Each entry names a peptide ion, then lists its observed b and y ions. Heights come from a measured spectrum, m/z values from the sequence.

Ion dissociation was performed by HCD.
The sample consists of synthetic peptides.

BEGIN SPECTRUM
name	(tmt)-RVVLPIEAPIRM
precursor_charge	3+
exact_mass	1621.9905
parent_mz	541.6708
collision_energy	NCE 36
Ion m/z	Int.	annotation
150.058	4.00	y1+
193.639	11.00	b1++
243.174	9.00	b2++
258.652	15.00	y4++
292.708	25.00	b3++
294.170	2.00	y5++
306.159	5.00	y2+
349.250	41.99	b4++
386.271	4.00	b1+
397.776	100.00	b5++
419.243	4.00	y3+
454.318	42.99	b6++
463.760	18.01	y8++
485.340	2.00	b2+
516.296	49.00	y4+
518.839	89.01	b7++
554.358	70.02	b8++
584.408	17.00	b3+
587.333	60.99	y5+
602.884	9.00	b9++
659.426	10.00	b10++
697.492	31.01	b4+
716.376	85.99	y6+
829.460	24.00	y7+
907.629	2.00	b6+
926.513	36.01	y8+
1036.672	5.00	b7+
1039.597	4.00	y9+
1107.709	3.00	b8+
END SPECTRUM

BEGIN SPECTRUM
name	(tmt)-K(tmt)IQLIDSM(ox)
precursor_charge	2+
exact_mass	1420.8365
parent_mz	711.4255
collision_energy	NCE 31
Ion m/z	Int.	annotation
166.053	7.00	y1+
253.085	8.00	y2+
368.112	3.00	y3+
471.331	34.01	b4++
481.196	2.00	y4+
527.873	37.01	b5++
585.387	100.00	b6++
587.428	6.00	b1+
628.903	24.00	b7++
700.512	3.00	b2+
828.571	5.00	b3+
941.655	6.00	b4+
1054.739	4.00	b5+
1169.766	4.00	b6+
1256.798	1.00	b7+
END SPECTRUM

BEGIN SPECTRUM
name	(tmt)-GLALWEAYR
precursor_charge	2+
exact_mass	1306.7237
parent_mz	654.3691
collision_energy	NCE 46
Ion m/z	Int.	annotation
175.119	60.01	y1+
287.192	37.99	b1+
338.182	9.00	y2+
400.276	49.00	b2+
409.219	25.00	y3+
471.313	100.00	b3+
538.262	4.00	y4+
584.397	75.98	b4+
724.341	6.00	y5+
770.476	18.01	b5+
837.425	3.00	y6+
899.519	10.00	b6+
908.462	4.00	y7+
1021.547	1.00	y8+
END SPECTRUM

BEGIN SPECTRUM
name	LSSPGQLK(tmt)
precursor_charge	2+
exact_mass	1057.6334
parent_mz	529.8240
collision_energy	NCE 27
Ion m/z	Int.	annotation
201.123	2.00	b2+
376.276	18.99	y1+
386.250	100.00	y5++
429.766	39.99	y6++
473.282	2.00	y7++
489.360	15.00	y2+
570.288	1.00	b6+
617.418	5.00	y3+
674.440	7.00	y4+
771.493	10.00	y5+
858.525	2.00	y6+
END SPECTRUM

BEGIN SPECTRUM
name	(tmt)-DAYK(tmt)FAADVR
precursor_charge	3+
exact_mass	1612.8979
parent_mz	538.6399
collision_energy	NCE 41
Ion m/z	Int.	annotation
175.119	28.00	y1+
274.187	100.00	y2+
345.197	11.00	b1+
416.234	7.00	b2+
468.781	9.00	b4++
531.289	1.00	y5+
542.316	7.00	b5++
577.834	8.00	b6++
579.298	6.00	b3+
599.843	1.00	y8++
613.353	5.00	b7++
635.361	5.00	y9++
670.866	25.00	b8++
678.357	2.00	y6+
END SPECTRUM

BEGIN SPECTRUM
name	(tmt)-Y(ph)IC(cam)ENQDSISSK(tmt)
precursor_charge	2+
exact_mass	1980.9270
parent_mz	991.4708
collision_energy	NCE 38
Ion m/z	Int.	annotation
376.276	73.00	y1+
463.308	52.98	y2+
473.200	100.00	b1+
550.340	85.99	y3+
586.284	38.99	b2+
663.424	16.00	y4+
746.315	28.00	b3+
750.456	70.02	y5+
865.483	23.00	y6+
875.357	28.00	b4+
989.400	24.00	b5+
993.541	17.00	y7+
1107.584	17.00	y8+
1117.459	16.00	b6+
1232.486	35.01	b7+
1236.627	12.00	y9+
1396.658	15.00	y10+
END SPECTRUM

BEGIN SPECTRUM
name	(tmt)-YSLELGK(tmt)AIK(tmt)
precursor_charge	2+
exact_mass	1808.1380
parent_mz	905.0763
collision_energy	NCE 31
Ion m/z	Int.	annotation
376.276	100.00	y1+
393.234	34.01	b1+
480.266	26.00	b2+
487.842	14.00	y5++
489.360	32.01	y2+
544.384	29.00	y6++
560.397	20.00	y3+
593.350	18.99	b3+
625.381	11.00	b7++
660.900	12.00	b8++
708.963	27.00	y9++
717.442	56.01	b9++
722.392	54.98	b4+
835.476	36.01	b5+
917.655	16.00	y4+
974.676	52.00	y5+
1087.760	45.00	y6+
1216.803	20.00	y7+
1249.756	26.00	b7+
1320.793	28.00	b8+
1329.887	21.00	y8+
1416.919	28.00	y9+
1433.877	34.01	b9+
END SPECTRUM